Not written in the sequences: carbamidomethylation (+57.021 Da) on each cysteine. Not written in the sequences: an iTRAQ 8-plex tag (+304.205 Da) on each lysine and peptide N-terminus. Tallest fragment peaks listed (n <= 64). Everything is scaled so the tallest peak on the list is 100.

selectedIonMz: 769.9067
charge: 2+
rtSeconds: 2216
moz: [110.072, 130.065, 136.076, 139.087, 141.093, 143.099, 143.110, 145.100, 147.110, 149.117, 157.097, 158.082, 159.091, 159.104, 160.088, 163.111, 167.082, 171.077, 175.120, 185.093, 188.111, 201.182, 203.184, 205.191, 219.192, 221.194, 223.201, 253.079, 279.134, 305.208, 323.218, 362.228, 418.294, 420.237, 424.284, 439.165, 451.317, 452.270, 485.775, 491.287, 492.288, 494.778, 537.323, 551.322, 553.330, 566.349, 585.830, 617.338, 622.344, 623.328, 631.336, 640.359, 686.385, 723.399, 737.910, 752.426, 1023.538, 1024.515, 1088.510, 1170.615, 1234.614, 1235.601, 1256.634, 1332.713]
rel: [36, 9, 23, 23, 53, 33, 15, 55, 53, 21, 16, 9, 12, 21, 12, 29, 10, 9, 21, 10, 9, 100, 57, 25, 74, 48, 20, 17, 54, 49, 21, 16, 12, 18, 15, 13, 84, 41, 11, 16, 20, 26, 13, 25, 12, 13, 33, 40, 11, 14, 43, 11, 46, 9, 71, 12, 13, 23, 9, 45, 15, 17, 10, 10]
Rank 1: FTSM(+15.99)WDK [fair, 75%]; none of these [speculative, 25%]
Precursor neutral mass: 1537.799 Da
Labelled peaks:
* 159.091 = Imm-W
* 424.284 = a1
* 451.317 = y1
* 553.330 = b2
* 566.349 = y2
* 622.344 = b3-H2O
* 640.359 = b3
* 723.399 = b4-CH4SO
* 737.910 = precursor-CH4SO++
* 752.426 = y3
* 1023.538 = y6-CH4SO
* 1088.510 = b6

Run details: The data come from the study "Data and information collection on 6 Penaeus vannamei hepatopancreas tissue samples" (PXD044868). Species of origin: Penaeus vannamei. Proteins were cut into peptides with trypsin. Instrument used: Q Exactive HF.